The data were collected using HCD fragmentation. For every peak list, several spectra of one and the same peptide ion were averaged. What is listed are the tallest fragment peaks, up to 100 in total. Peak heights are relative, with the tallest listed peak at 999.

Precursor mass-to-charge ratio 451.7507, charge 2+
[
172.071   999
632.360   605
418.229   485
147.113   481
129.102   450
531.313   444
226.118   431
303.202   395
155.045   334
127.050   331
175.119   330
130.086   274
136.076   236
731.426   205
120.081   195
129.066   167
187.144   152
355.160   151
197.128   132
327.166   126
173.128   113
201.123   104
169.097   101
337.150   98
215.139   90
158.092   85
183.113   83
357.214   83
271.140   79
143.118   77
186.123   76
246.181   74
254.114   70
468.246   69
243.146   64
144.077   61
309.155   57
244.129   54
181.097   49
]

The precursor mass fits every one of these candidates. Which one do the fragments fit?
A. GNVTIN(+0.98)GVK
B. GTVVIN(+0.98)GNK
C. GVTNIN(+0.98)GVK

(A)

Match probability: 99%
Labelled peaks:
- y1, 147.113
- y2, 246.181
- y3, 303.202
- y4, 418.229
- y5, 531.313
- y6, 632.360
- y7, 731.426
- b2, 172.071
- b3, 271.140
- y1-H2O, 129.102
- y1-NH3, 130.086
- y7-H2O^2, 357.214
- b2-NH3, 155.045
- b3-NH3, 254.114
- b4-NH3, 355.160
- b5-NH3, 468.246
- a2, 144.077
- a3, 243.146
- internal VT-CO, 173.128
- internal VT-H2O, 183.113
- internal TI-CO, 187.144
- internal TI-H2O, 197.128
- internal VT, 201.123
- internal TI, 215.139